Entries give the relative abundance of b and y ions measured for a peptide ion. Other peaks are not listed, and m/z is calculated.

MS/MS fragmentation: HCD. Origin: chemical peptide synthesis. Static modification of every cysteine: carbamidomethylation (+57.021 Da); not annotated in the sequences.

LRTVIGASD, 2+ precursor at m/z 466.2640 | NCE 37
134.045 (50) [y1]
221.077 (100) [y2]
270.192 (7) [b2]
292.114 (2) [y3]
349.135 (1) [y4]
371.240 (9) [b3]
470.309 (29) [b4]
583.393 (35) [b5]
640.414 (67) [b6]
711.451 (70) [b7]
798.483 (13) [b8]

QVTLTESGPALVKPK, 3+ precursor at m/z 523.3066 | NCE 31
147.113 (7) [y1]
228.134 (15) [b2]
244.166 (58) [y2]
292.710 (7) [y5^2]
329.182 (5) [b3]
372.261 (34) [y3]
376.755 (100) [y7^2]
405.266 (35) [y8^2]
442.266 (6) [b4]
448.782 (43) [y9^2]
471.329 (50) [y4]
513.303 (27) [y10^2]
543.314 (5) [b5]
563.827 (99) [y11^2]
584.413 (55) [y5]
620.369 (27) [y12^2]
655.450 (44) [y6]
670.893 (52) [y13^2]
672.356 (3) [b6]
711.404 (2) [b14^2]
720.427 (4) [y14^2]
752.503 (58) [y7]
809.524 (30) [y8]
816.410 (7) [b8]
896.556 (50) [y9]
984.500 (3) [b10]
1025.599 (11) [y10]
1126.647 (15) [y11]

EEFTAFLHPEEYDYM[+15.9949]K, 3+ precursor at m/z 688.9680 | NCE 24
147.113 (4) [y1]
259.092 (31) [b2]
294.148 (3) [y2]
406.161 (4) [b3]
457.212 (9) [y3]
507.209 (1) [b4]
545.724 (10) [y8^2]
572.238 (1) [y4]
614.253 (23) [y9^2]
670.795 (25) [y10^2]
735.302 (3) [y5]
744.329 (80) [y11^2]
779.848 (100) [y12^2]
830.372 (75) [y13^2]
903.906 (51) [y14^2]
968.427 (2) [y15^2]
993.387 (1) [y7]
1090.440 (25) [y8]
1227.499 (3) [y9]

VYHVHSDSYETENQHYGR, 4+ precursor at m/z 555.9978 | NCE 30
175.119 (9) [y1]
232.140 (28) [y2]
263.139 (23) [b2]
266.635 (20) [y4^2]
318.666 (13) [b5^2]
330.664 (5) [y5^2]
362.182 (7) [b6^2]
387.686 (21) [y6^2]
395.204 (61) [y3]
400.198 (41) [b3]
419.696 (32) [b7^2]
432.858 (4) [y10^3]
452.207 (11) [y7^2]
461.869 (1) [y11^3]
463.212 (20) [b8^2]
499.266 (12) [b4]
502.731 (71) [y8^2]
529.222 (2) [y13^3]
532.263 (60) [y4]
544.743 (7) [b9^2]
567.252 (48) [y9^2]
574.908 (15) [y14^3]
607.931 (21) [y15^3]
609.265 (14) [b10^2]
636.325 (8) [b5]
648.784 (32) [y10^2]
653.617 (100) [y16^3]
659.789 (9) [b11^2]
660.321 (21) [y5]
692.300 (34) [y11^2]
707.972 (58) [y17^3]
724.310 (4) [b12^2]
749.813 (16) [y12^2]
774.364 (27) [y6]
781.331 (2) [b13^2]
793.329 (30) [y13^2]
838.384 (5) [b7]
845.361 (4) [b14^2]
861.859 (62) [y14^2]
903.407 (19) [y7]
911.393 (18) [y15^2]
925.416 (10) [b8]
1004.454 (20) [y8]
1133.497 (6) [y9]
1217.522 (2) [b10]

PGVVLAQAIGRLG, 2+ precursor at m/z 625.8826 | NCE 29
155.081 (42) [b2]
254.150 (88) [b3]
345.224 (8) [y3]
353.218 (62) [b4]
402.246 (26) [y4]
466.302 (29) [b5]
515.330 (16) [y5]
531.825 (35) [b11^2]
537.340 (14) [b6]
586.367 (35) [y6]
665.398 (7) [b7]
714.426 (54) [y7]
736.435 (7) [b8]
785.463 (100) [y8]
849.519 (6) [b9]
898.547 (87) [y9]
997.615 (50) [y10]
1096.684 (11) [y11]
1153.705 (15) [y12]

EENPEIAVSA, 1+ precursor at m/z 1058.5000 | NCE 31
177.087 (8) [y2]
259.092 (36) [b2]
373.135 (100) [b3]
460.277 (7) [y5]
470.188 (36) [b4]
599.231 (90) [b5]
686.372 (10) [y7]
712.315 (63) [b6]
783.352 (75) [b7]
882.420 (14) [b8]

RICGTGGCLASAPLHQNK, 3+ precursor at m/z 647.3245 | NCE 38
131.081 (5) [y2^2]
147.113 (9) [y1]
244.126 (2) [b4^2]
261.156 (7) [y2]
263.640 (1) [y4^2]
270.192 (5) [b2]
323.160 (2) [b6^2]
351.671 (13) [b7^2]
368.709 (17) [y6^2]
389.214 (13) [y3]
404.227 (4) [y7^2]
430.223 (8) [b3]
431.687 (9) [b8^2]
487.245 (5) [b4]
488.229 (4) [b9^2]
526.273 (44) [y4]
588.292 (20) [b5]
639.357 (10) [y5]
645.314 (19) [b6]
702.335 (56) [b7]
736.410 (63) [y6]
807.447 (12) [y7]
862.366 (100) [b8]
894.479 (26) [y8]
965.516 (18) [y9]
975.450 (18) [b9]
1046.487 (6) [b10]
1078.600 (5) [y10]
1133.519 (2) [b11]
1204.556 (2) [b12]

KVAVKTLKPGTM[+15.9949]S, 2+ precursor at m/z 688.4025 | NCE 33
228.171 (13) [b2]
253.085 (8) [y2]
299.208 (20) [b3]
354.133 (4) [y3]
398.276 (26) [b4]
411.154 (1) [y4]
489.768 (10) [y9^2]
508.207 (100) [y5]
526.371 (17) [b5]
539.302 (2) [y10^2]
562.364 (5) [b11^2]
574.821 (25) [y11^2]
624.355 (18) [y12^2]
627.419 (6) [b6]
635.881 (11) [b12^2]
636.302 (19) [y6]
740.503 (19) [b7]
749.386 (13) [y7]
850.434 (38) [y8]
868.598 (20) [b8]
978.529 (39) [y9]
1022.672 (2) [b10]
1077.597 (13) [y10]
1123.720 (1) [b11]
1148.634 (21) [y11]
1247.703 (2) [y12]

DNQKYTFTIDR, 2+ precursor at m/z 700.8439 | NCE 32
175.119 (30) [y1]
230.077 (21) [b2]
290.146 (6) [y2]
358.136 (13) [b3]
403.230 (5) [y3]
486.231 (3) [b4]
504.278 (15) [y4]
522.280 (8) [y8^2]
586.309 (3) [y9^2]
643.330 (11) [y10^2]
649.294 (11) [b5]
651.346 (21) [y5]
750.342 (2) [b6]
752.394 (59) [y6]
915.457 (100) [y7]
1043.552 (32) [y8]
1171.611 (5) [y9]

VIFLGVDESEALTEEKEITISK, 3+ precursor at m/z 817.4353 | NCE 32
147.113 (11) [y1]
213.160 (100) [b2]
234.145 (41) [y2]
347.229 (16) [y3]
360.228 (45) [b3]
448.277 (24) [y4]
561.361 (12) [y5]
645.861 (5) [y11^2]
681.380 (4) [y12^2]
690.403 (9) [y6]
745.901 (6) [y13^2]
789.417 (15) [y14^2]
818.498 (10) [y7]
853.938 (8) [y15^2]
911.452 (21) [y16^2]
947.541 (11) [y8]
960.986 (8) [y17^2]
989.497 (59) [y18^2]
1046.039 (21) [y19^2]
1076.583 (19) [y9]
1119.573 (19) [y20^2]
1177.631 (38) [y10]
1290.715 (20) [y11]
1361.752 (20) [y12]
1490.795 (6) [y13]
1577.827 (10) [y14]
1821.896 (4) [y16]

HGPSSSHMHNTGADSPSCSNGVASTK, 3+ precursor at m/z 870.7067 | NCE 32
147.113 (19) [y1]
195.088 (100) [b2]
248.160 (20) [y2]
335.193 (33) [y3]
345.651 (6) [b7^2]
406.230 (40) [y4]
466.204 (11) [b5]
479.701 (18) [b9^2]
536.723 (34) [b10^2]
553.237 (6) [b6]
554.259 (19) [y11^2]
562.320 (18) [y6]
587.246 (9) [b11^2]
615.757 (9) [b12^2]
651.276 (13) [b13^2]
676.362 (9) [y7]
690.295 (19) [b7]
708.789 (37) [b14^2]
752.305 (22) [b15^2]
763.394 (11) [y8]
800.831 (6) [b16^2]
821.336 (44) [b8]
895.392 (9) [y18^2]
923.425 (11) [y9]
958.395 (12) [b9]
1010.457 (10) [y10]
1053.411 (6) [b21^2]
1072.438 (8) [b10]
1107.510 (45) [y11]
1173.485 (7) [b11]
1194.542 (28) [y12]
1208.516 (6) [y24^2]
1309.569 (14) [y13]
1437.627 (14) [y15]
1503.603 (5) [b15]

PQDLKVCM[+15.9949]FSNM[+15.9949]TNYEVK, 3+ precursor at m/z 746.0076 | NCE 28
147.113 (44) [y1]
226.119 (74) [b2]
246.181 (60) [y2]
341.146 (43) [b3]
375.224 (8) [y3]
421.215 (6) [b7^2]
450.710 (6) [y7^2]
454.230 (31) [b4]
494.733 (17) [b8^2]
538.287 (11) [y4]
551.248 (6) [y9^2]
568.267 (19) [b9^2]
582.325 (8) [b5]
611.783 (8) [b10^2]
624.782 (10) [y10^2]
652.330 (21) [y5]
668.805 (10) [b11^2]
681.393 (17) [b6]
698.300 (6) [y11^2]
742.323 (7) [b12^2]
753.378 (42) [y6]
900.413 (32) [y7]
931.400 (7) [b15^2]
948.439 (36) [y15^2]
988.459 (11) [b8]
995.921 (18) [b16^2]
1005.952 (100) [y16^2]
1014.456 (43) [y8]
1069.981 (36) [y17^2]
1101.488 (44) [y9]

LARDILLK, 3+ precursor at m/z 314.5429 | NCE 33
147.113 (58) [y1]
185.128 (2) [b2]
228.632 (6) [b4^2]
260.197 (24) [y2]
341.230 (4) [b3]
373.281 (5) [y3]
379.250 (1) [y6^2]
414.769 (10) [y7^2]
456.257 (100) [b4]
486.365 (1) [y4]
569.341 (79) [b5]
601.392 (1) [y5]
682.425 (12) [b6]

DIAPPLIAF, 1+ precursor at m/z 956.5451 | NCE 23
397.208 (2) [b4]
560.344 (2) [y5]
607.345 (10) [b6]
657.397 (100) [y6]
720.429 (55) [b7]
728.434 (12) [y7]
791.466 (20) [b8]